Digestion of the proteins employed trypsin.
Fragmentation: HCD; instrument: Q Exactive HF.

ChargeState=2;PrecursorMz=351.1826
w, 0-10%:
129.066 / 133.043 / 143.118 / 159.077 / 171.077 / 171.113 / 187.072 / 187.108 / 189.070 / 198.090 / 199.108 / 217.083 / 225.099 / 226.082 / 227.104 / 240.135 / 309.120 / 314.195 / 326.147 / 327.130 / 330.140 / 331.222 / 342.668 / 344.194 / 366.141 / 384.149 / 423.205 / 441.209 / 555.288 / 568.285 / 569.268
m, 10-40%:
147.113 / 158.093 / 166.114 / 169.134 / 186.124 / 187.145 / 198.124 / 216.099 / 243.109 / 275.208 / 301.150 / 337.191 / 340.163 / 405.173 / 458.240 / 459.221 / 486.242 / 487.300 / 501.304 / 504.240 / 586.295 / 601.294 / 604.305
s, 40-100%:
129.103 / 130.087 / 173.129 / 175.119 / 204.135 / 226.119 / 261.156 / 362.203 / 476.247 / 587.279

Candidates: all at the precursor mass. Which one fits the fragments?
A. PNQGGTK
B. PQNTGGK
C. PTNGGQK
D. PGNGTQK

(B)

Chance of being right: 0.99
Fragment annotation: 129.10 [y1-H2O+] | 130.09 [y1-NH3+] | 147.11 [y1+] | 159.08 [internal TG] | 186.12 [y2-H2O+] | 187.11 [y2-NH3+] | 198.09 [internal NT-H2O] | 198.12 [a2+] | 204.14 [y2+] | 216.10 [internal NT] | 226.12 [b2+] | 243.11 [internal QN] | 261.16 [y3+] | 330.14 [internal NTGG] | 340.16 [b3+] | 342.67 [parent-NH3++] | 344.19 [y4-H2O+] | 362.20 [y4+] | 441.21 [b4+] | 458.24 [y5-H2O+] | 459.22 [y5-NH3+] | 476.25 [y5+] | 586.30 [y6-H2O+] | 587.28 [y6-NH3+] | 604.31 [y6+]